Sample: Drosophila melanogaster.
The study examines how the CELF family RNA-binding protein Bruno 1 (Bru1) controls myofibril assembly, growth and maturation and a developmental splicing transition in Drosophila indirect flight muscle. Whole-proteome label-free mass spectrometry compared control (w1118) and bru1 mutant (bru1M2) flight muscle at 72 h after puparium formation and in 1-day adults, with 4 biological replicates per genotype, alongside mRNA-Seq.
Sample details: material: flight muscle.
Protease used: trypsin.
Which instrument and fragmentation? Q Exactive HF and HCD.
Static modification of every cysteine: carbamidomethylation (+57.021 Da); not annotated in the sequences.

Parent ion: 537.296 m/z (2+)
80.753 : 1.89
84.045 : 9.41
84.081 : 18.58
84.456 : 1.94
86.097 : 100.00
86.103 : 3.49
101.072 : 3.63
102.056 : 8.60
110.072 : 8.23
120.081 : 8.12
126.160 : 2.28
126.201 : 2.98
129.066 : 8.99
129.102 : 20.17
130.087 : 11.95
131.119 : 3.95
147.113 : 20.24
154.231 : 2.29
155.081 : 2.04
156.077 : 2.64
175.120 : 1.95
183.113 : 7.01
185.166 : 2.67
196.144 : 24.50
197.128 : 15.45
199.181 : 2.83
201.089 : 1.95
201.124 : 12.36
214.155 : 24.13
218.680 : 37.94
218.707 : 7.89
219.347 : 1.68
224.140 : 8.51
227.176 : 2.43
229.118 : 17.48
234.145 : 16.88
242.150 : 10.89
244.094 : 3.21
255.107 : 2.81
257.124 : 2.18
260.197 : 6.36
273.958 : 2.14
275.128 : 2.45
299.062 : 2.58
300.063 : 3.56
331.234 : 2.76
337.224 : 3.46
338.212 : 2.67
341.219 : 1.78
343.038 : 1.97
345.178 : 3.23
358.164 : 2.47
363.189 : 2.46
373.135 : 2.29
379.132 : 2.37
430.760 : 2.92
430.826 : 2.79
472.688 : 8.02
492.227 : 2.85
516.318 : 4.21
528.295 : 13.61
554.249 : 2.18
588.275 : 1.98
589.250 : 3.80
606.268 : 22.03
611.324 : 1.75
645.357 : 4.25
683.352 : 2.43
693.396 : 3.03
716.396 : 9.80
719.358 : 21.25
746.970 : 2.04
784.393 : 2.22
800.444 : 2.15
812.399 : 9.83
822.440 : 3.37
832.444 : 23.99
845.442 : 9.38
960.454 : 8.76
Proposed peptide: QILLNEESK
Conf.: near certain
Elemental formula: C46H80N12O17; Calculated monoisotopic mass: 1072.5764 Da; Backbone bonds with an ion: 7 of 8; Order taken from the database: Q1-I2
What each peak is: 147.113 [y1 +K], 234.145 [y2 +S], 363.189 [y3 +E], 492.227 [y4 +E], 606.268 [y5 +N], 719.358 [y6 +L], 832.444 [y7 +L], 242.150 [b2 +QI], 129.102 [y1-H2O], 130.087 [y1-NH3], 345.178 [y3-H2O], 589.250 [y5-NH3], 224.140 [b2-H2O], 337.224 [b3-H2O], 338.212 [b3-NH3], 693.396 [b6-H2O], 822.440 [b7-H2O], 101.072 [a1], 214.155 [a2], 528.295 [parent-H2O^2+], 199.181 [IL-CO internal], 227.176 [IL internal], 244.094 [NE internal], 341.219 [LLN internal], 373.135 [NEE internal], 84.045 [imm(E-H2O)], 84.081 [imm(K-NH3)], 86.097 [imm(L/I)], 102.056 [imm(E)]